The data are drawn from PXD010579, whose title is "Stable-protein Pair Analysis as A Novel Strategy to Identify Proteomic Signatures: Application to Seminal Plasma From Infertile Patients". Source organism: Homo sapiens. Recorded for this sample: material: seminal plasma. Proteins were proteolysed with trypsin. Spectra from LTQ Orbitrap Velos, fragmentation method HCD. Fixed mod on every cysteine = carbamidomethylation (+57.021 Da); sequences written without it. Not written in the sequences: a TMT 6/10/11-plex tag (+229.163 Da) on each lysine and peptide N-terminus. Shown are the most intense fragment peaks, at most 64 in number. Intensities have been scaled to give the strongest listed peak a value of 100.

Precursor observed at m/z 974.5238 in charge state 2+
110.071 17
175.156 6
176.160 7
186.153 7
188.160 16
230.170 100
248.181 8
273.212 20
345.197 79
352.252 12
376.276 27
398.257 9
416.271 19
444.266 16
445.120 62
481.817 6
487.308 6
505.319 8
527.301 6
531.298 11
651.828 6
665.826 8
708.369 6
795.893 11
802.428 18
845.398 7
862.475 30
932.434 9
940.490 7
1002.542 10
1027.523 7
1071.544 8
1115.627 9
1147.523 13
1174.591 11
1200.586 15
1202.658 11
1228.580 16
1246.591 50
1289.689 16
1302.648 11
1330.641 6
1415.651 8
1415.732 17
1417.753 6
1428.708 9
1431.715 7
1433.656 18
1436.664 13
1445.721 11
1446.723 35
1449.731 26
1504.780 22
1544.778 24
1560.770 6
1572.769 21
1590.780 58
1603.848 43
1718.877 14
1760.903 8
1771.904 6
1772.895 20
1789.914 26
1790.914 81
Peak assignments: 376.276 y1, 527.301 y2, 1002.542 y6, 1115.627 y7, 1202.658 y8, 1289.689 y9, 1417.753 y10, 1504.780 y11, 1603.848 y12, 802.428 y12^2, 345.197 b1, 444.266 b2, 531.298 b3, 1572.769 b12, 416.271 a2, 1544.778 a12, 230.170 intact tag
Matches:
1. DVSQSSISFQIEK with a sodium ion in place of a proton (+21.982 Da); the site is not settled (high, 90%)
From protein: Semenogelin-2 (SEMG2, Q02383); Observed mass: 1947.033 Da